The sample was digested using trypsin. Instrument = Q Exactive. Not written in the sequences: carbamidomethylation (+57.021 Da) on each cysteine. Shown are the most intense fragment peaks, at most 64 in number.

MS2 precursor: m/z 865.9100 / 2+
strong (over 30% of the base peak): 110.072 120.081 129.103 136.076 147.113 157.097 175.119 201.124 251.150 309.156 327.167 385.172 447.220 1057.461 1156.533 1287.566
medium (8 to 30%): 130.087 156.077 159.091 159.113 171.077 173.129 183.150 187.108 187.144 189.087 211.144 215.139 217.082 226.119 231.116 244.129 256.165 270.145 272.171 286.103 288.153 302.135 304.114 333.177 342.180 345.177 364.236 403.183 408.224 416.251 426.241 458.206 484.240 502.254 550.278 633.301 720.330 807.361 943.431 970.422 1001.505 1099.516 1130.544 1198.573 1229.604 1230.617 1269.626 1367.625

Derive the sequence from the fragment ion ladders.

A precursor at m/z 865.9100 with charge 2+ means a neutral mass of 1729.805 Da.

In the y series, reading runs from the C-terminus and begins at water plus a proton (19.018):
y1 147.113: +128.095 = K
y ion 333.177: +186.064 = a gap that may be W, or A + D, or E + G (this step gives no order)
y ion 447.220: +114.043 = N
y ion 633.301: +186.081 = W
y ion 720.330: +87.029 = S
y ion 807.361: +87.031 = S
y ion 970.422: +163.061 = Y
y ion 1057.461: +87.039 = S
y ion 1156.533: +99.072 = V
y ion 1287.566: +131.033 = M
Gap between the last y ion and the whole peptide (MH+): 443.25 = a gap of unknown composition

b fragments, read from the N-terminus, starting with one proton (1.007):
b ion 157.097: +156.090 = a gap that may be R, or G + V (this step gives no order)
b ion 244.129: +87.032 = S
b ion 345.177: +101.048 = T

Across the two ladders, b 345.177 to the complement of y 1287.566: 99.08 = V

Sequence with mass gaps: [gap 156.090]STVMVSYSSWN[gap 186.064]K.

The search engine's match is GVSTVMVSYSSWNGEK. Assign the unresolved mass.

GV weighs 156.090, for the gap of 156.090.
GE weighs 186.064, for the gap of 186.064.
Whole peptide: calculated 1729.798 Da, measured 1729.805.

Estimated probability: 99%
Labelled peaks: a2 at 129.103, y9 at 1057.461, imm. Y at 136.076, y11 at 1287.566, b4-18 at 327.167, y1 at 147.113, b2 at 157.097, y10 at 1156.533, y4 at 447.220, internal TV at 201.124, y7 at 807.361, y6 at 720.330, y8 at 970.422, internal VST-18 at 270.145, y1-17 at 130.087, internal TV-28 at 173.129, b3-18 at 226.119, internal VS at 187.108, y3 at 333.177, internal ST-18 at 171.077, y5 at 633.301, internal VM at 231.116, b4 at 345.177, imm. W at 159.091, internal VST at 288.153, internal VS-28 at 159.113, b3 at 244.129, internal ST at 189.087